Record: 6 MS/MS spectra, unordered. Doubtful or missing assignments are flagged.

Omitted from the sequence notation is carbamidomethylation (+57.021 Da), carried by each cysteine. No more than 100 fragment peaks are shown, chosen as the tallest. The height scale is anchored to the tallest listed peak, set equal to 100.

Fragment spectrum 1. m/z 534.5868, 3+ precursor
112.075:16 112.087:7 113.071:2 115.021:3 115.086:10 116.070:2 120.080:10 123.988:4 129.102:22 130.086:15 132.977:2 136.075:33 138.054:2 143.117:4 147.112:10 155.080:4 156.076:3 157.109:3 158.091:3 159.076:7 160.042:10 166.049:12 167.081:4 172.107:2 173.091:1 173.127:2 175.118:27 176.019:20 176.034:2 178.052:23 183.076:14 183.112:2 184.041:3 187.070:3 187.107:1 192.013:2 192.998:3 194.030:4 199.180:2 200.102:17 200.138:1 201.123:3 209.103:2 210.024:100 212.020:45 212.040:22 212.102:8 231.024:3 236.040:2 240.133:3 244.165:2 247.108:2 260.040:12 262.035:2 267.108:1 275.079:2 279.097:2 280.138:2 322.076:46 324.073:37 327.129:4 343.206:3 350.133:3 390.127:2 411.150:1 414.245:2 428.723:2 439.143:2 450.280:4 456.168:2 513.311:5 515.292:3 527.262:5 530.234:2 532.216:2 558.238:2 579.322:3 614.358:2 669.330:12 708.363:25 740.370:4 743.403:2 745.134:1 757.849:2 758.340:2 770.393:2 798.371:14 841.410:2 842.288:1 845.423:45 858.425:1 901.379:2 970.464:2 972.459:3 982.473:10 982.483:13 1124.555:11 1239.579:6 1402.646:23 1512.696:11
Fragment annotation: 845.423: y6, 136.075: Imm-Y, 175.118: y1, 708.363: y5, 1402.646: y11, 200.102: b2, 183.076: b2-NH3, 982.483: y7, 1512.696: y12-H2O, 1124.555: y9, 120.080: Imm-F, 112.087: Imm-R-NH3, 1239.579: y10, 527.262: y8++, 450.280: y3, 579.322: y4, 350.133: internal-YDA, 157.109: y1-H2O, 158.091: y1-NH3, 172.107: a2, 280.138: internal-AAH
Sequences that fit:
- AQYDAAHHEEFKR - almost certain
Modifications: none
Error: +0.2 ppm
Explained intensity: 31%
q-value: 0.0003
Source protein: Nucleobindin-1 (NUCB1, Q02818)
Order taken from the database: A1-Q2, F11-K12

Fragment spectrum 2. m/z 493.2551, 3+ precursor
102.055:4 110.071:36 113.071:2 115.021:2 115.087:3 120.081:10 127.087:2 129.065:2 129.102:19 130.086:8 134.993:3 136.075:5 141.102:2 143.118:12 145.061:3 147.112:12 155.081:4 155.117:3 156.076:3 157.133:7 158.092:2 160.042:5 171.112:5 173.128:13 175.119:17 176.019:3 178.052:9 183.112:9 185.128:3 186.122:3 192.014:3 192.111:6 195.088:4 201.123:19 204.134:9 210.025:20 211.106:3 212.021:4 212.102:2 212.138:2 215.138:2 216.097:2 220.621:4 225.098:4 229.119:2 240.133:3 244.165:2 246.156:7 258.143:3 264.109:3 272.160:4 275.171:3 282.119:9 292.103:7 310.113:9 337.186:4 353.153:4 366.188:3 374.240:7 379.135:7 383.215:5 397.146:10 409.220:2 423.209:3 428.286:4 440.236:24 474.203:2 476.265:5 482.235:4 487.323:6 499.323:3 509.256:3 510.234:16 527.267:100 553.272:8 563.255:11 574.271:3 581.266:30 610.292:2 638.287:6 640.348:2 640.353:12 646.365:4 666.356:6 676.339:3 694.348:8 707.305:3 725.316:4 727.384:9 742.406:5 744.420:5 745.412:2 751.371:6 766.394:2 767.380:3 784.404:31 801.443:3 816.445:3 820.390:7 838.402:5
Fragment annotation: 527.267: y5, 110.071: Imm-H, 784.404: y8, 581.266: b6, 440.236: y4, 201.123: internal-SL, 175.119: y1, 510.234: b5, 173.128: internal-SL-CO, 143.118: internal-IG-CO, 640.353: y6, 563.255: b6-H2O, 397.146: b4, 727.384: y7, 183.112: internal-SL-H2O, 282.119: a3, 310.113: b3, 553.272: a6, 694.348: b7, 379.135: b4-H2O, 246.156: y2, 292.103: b3-H2O, 820.390: b9-H2O, 157.133: internal-LA-CO, 751.371: b8, 192.111: y3++, 666.356: a7, 838.402: b9, 171.112: internal-IG, 383.215: y3, 225.098: internal-HS, 220.621: y4++, 272.160: internal-SLA, 482.235: a5, 353.153: internal-SGHA, 195.088: internal-GH, 185.128: internal-LA, 240.133: internal-IGS-H2O, 258.143: internal-IGS, 767.380: y8-NH3, 423.209: y4-NH3, 676.339: b7-H2O, 509.256: y5-H2O, 366.188: y3-NH3, 145.061: a2, 766.394: y8-H2O, 158.092: y1-NH3, 409.220: internal-HSLA
Sequences that fit:
- GDHSLAIGSISGHAR - almost certain
Modifications: none
Error: +0.1 ppm
Explained intensity: 69%
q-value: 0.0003
Source protein: Arginase-1 (ARG1, P05089)
Order taken from the database: G1-H3

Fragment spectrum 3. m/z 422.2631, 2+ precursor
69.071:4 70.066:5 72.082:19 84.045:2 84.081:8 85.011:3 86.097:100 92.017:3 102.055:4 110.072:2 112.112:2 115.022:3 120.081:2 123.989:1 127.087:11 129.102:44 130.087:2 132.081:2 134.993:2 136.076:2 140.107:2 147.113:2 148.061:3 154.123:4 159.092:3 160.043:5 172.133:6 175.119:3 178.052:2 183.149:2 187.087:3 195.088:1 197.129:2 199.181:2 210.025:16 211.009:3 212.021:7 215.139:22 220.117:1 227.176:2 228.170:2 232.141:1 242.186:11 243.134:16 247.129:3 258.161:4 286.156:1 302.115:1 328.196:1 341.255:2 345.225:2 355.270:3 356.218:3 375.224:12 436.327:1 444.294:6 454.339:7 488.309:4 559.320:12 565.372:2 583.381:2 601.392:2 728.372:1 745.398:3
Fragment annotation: 86.097: Imm-L/I, 215.139: a2, 72.082: Imm-V, 243.134: b2, 375.224: y3, 242.186: internal-LK, 84.081: Imm-K-NH3, 454.339: internal-ILKV, 488.309: y4, 102.055: Imm-E, 148.061: y1, 247.129: y2, 356.218: b3, 355.270: internal-ILK, 199.181: internal-IL-CO, 601.392: y5, 583.381: y5-H2O, 341.255: internal-LKV, 84.045: Imm-E-H2O, 227.176: internal-IL, 228.170: internal-KV
Sequences that fit:
- IEILKVE - about even
- ELILDIK - less likely
The evidence is split between these peptides.

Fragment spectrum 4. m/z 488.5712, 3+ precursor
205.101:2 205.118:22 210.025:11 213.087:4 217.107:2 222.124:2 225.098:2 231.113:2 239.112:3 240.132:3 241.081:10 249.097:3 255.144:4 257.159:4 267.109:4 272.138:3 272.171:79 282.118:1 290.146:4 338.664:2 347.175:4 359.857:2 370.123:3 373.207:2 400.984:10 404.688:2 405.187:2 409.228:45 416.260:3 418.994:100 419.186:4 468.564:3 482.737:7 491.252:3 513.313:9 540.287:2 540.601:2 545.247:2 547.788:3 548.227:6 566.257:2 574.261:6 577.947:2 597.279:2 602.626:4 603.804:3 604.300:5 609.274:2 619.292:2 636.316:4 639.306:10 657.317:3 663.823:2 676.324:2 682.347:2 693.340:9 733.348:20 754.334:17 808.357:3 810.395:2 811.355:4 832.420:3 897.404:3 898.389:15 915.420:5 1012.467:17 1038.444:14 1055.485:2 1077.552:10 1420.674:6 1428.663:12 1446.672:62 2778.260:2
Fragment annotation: 733.348: y6, 548.227: y4, 419.186: y3, 290.146: y2, 272.138: y2-H2O, 832.420: y7, 676.324: y5, 663.823: y12++, 338.664: y5++
Sequences that fit:
- HHAASQVGKEEDR - highly likely
Modifications: none
Error: +0.3 ppm
Explained intensity: 7%
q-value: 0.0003
Source protein: Suprabasin (SBSN, Q6UWP8)
Order taken from the database: H2-Q6, D12-R13

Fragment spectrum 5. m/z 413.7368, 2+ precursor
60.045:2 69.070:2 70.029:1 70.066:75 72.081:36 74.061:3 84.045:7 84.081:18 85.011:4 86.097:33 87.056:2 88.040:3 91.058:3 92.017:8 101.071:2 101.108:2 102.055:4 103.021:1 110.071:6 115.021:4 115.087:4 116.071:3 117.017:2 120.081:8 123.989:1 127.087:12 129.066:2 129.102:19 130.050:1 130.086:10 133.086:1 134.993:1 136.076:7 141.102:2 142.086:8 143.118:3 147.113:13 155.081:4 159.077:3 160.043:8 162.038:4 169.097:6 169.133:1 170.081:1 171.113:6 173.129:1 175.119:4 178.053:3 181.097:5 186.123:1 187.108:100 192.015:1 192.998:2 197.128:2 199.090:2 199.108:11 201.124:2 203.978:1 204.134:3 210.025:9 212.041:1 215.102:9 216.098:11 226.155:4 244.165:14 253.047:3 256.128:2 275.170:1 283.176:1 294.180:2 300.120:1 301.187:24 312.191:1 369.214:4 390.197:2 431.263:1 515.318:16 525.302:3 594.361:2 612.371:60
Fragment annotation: 187.108: a2, 70.066: Imm-P, 612.371: y6, 72.081: Imm-V, 86.097: Imm-L/I, 301.187: y3, 129.102: y1-H2O, 84.081: Imm-K-NH3, 515.318: y5, 244.165: y2, 147.113: y1, 127.087: internal-GP-CO, 199.108: internal-PT, 130.086: y1-NH3, 215.102: b2, 171.113: internal-LG, 181.097: internal-PT-H2O, 369.214: internal-PTLG, 226.155: y2-H2O, 155.081: internal-GP, 74.061: Imm-T, 88.040: a1, 143.118: internal-LG-CO, 197.128: internal-VP, 101.108: Imm-K, 594.361: y6-H2O, 294.180: internal-PTL-H2O, 283.176: y3-H2O, 312.191: internal-PTL, 169.133: internal-VP-CO
Sequences that fit:
- DVPTLGPK - almost certain
Modifications: none
Error: -0.7 ppm
Explained intensity: 75%
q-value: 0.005
Source protein: Protein-glutamine gamma-glutamyltransferase E (TGM3, Q08188)
Order taken from the database: D1-V2, T4-L5

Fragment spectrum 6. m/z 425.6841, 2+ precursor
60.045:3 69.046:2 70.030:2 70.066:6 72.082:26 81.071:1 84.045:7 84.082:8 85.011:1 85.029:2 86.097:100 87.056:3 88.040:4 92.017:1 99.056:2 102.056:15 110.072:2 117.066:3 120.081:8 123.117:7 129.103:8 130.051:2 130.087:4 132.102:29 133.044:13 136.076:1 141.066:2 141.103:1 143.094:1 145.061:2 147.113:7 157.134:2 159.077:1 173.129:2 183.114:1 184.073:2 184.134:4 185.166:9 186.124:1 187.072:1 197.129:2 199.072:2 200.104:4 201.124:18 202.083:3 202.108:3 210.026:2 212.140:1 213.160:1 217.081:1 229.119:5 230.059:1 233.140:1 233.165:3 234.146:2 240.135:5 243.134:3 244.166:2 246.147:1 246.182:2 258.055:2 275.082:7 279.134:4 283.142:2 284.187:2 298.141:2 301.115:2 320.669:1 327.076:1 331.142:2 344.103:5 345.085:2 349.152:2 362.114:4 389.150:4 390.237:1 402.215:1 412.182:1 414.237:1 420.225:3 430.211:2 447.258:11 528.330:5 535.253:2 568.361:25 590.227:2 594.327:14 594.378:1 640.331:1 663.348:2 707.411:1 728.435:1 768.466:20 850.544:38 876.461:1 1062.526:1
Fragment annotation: no assignments
Sequences that fit: unidentified

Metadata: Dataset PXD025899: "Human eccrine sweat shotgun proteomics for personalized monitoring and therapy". The biological source of the sample is Homo sapiens. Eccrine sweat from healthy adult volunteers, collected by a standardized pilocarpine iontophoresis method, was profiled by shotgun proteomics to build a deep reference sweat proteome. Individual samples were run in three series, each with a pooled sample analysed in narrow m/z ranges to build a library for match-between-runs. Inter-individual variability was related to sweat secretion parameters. Proteolytic enzyme: trypsin. The instrument was Q Exactive Plus. Processing: isotope clusters collapsed and converted to charge 1; other peaks left as measured.